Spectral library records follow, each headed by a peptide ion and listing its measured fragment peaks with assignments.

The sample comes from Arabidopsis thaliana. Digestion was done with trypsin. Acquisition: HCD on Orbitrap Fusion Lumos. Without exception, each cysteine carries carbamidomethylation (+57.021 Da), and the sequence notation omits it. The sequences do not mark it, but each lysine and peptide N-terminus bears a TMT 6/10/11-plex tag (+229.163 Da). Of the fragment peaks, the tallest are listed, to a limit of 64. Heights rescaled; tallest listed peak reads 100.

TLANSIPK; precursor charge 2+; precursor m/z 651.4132
110.071	47	?
148.639	9	?
148.646	18	?
148.653	8	?
148.659	6	?
175.119	19	?
178.312	27	?
230.170	53	cleaved tag
248.181	12	?
303.146	15	?
304.162	14	?
331.218	19	b1
345.198	19	?
359.029	14	?
376.277	30	y1
387.699	5	?
433.298	7	?
444.303	15	b2
445.772	48	?
458.283	8	?
472.325	6	?
473.329	100	y2
491.304	15	?
495.306	15	?
515.340	16	b3
533.759	8	?
542.263	10	?
542.764	14	?
551.266	7	?
551.848	11	?
562.341	30	?
572.346	8	?
580.358	9	?
586.341	22	?
621.881	7	?
629.386	17	b4
642.905	12	precursor-NH3(2+)
659.357	8	?
661.409	13	?
673.445	7	y4
681.389	20	?
688.420	7	a5
702.352	17	?
716.340	8	?
716.415	31	b5
760.474	7	?
773.391	7	?
774.415	12	?
787.488	13	y5
801.504	11	a6
802.937	6	?
829.500	29	b6
830.410	12	?
831.413	13	?
858.526	10	y6
890.536	5	?
917.447	6	?
929.516	5	?
957.482	12	?
1072.660	6	?
1143.690	8	?
1144.546	10	?
1144.688	20	?
1145.553	11	?
ID confidence: 99%

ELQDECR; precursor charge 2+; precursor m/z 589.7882
112.087	8	immonium R-NH3
116.071	5	?
133.043	16	immonium C(cam)
158.092	16	y1-NH3
175.071	5	?
175.119	56	y1
178.305	14	?
178.314	35	?
181.097	7	?
188.159	7	?
230.170	54	cleaved tag
245.076	7	int DE
248.181	5	?
272.070	5	?
314.205	7	?
317.174	21	?
318.123	20	y2-NH3
331.218	20	a1
335.150	64	y2
349.705	5	?
359.213	51	b1
376.275	21	?
388.240	25	?
432.220	15	?
432.266	5	?
444.301	9	a2
446.183	6	y3-H2O
447.167	6	y3-NH3
460.261	20	?
464.193	61	y3
472.297	28	b2
473.331	7	?
475.347	5	?
489.323	7	?
501.324	26	?
503.257	17	?
518.349	8	?
544.284	11	?
561.309	16	?
562.194	7	y4-NH3
572.363	8	a3
579.222	5	y4
580.779	7	precursor-H2O(2+)
581.273	5	precursor-NH3(2+)
600.356	23	b3
627.402	10	?
629.383	18	?
643.398	7	?
663.287	7	?
707.280	6	y5
714.379	5	?
715.383	100	b4
773.387	5	?
777.331	11	?
816.431	20	a5
820.362	31	y6
844.425	35	b5
949.406	17	?
976.458	11	?
1003.418	11	?
1004.428	12	?
1020.441	38	?
1021.442	93	?
1050.444	6	?
ID confidence: 99%

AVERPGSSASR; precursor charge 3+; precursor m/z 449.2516
110.071	5	?
112.087	18	immonium R-NH3
115.087	13	?
116.071	9	?
155.082	4	int PG
158.093	18	y1-NH3
175.119	41	y1
178.310	14	?
226.119	5	?
230.170	19	cleaved tag
245.125	12	y2-NH3
248.181	5	?
251.114	10	?
262.151	10	y2
269.125	7	?
273.213	7	a1
301.208	27	b1
322.161	5	y7-H2O(2+)
329.217	15	?
331.168	16	y7(2+)
333.189	7	y3
343.214	30	b4(2+)
363.024	5	?
372.282	10	a2
385.740	15	?
400.276	42	b2
400.705	8	y8-NH3(2+)
409.218	17	y8(2+)
417.739	5	?
420.221	15	y4
429.570	14	?
439.248	6	?
443.248	14	precursor-H2O(3+)
493.286	17	?
498.278	5	b8-H2O(2+)
501.324	7	a3
507.252	18	y5
507.285	13	b8(2+)
523.274	9	y10(2+)
528.804	30	?
529.315	39	b3
542.802	12	b9(2+)
546.264	5	y6-H2O
546.346	25	?
558.792	14	?
564.274	45	y6
572.321	27	?
577.311	5	b10-H2O(2+)
585.805	7	?
586.310	17	?
594.311	20	?
594.812	60	?
595.315	60	?
631.316	5	?
637.304	4	?
640.398	10	?
643.316	11	y7-H2O
644.304	7	y7-NH3
661.327	100	y7
668.393	30	b4-NH3
800.402	5	y8-NH3
822.467	4	b6-NH3
929.444	9	y9-NH3
1028.512	5	y10-NH3
ID confidence: 99%

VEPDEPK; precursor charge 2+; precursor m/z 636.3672
173.150	4	?
175.156	4	?
178.307	12	?
178.316	6	?
186.153	3	?
187.071	5	?
188.160	3	?
229.167	4	?
230.170	81	cleaved tag
230.184	3	?
245.077	2	int DE
248.181	9	?
270.109	3	?
298.104	10	?
300.242	2	?
301.244	29	a1
312.120	2	?
316.204	5	?
324.119	3	int EPD-H2O
328.255	3	?
329.239	46	b1
342.130	3	int EPD
369.141	3	?
375.275	6	?
376.277	27	y1
426.233	3	?
430.287	20	a2
458.245	3	?
458.282	78	b2
472.327	4	?
473.329	100	y2
488.359	5	?
489.360	6	?
555.332	3	b3
584.362	24	y3-H2O
585.292	2	?
598.377	2	?
602.372	50	y3
603.845	2	?
604.359	2	?
618.397	5	?
627.360	7	precursor-H2O(2+)
657.329	4	?
657.406	2	?
669.361	3	?
670.362	53	b4
674.422	6	?
717.399	6	y4
771.409	10	a5
775.472	5	?
799.404	36	b5
813.448	4	?
814.452	77	y5
814.538	4	?
869.497	2	?
914.472	4	?
925.485	8	y6-H2O
943.494	26	y6
1042.565	10	?
1096.586	4	?
1097.585	5	?
1099.586	5	?
1113.597	19	?
1114.600	49	?
ID confidence: 99%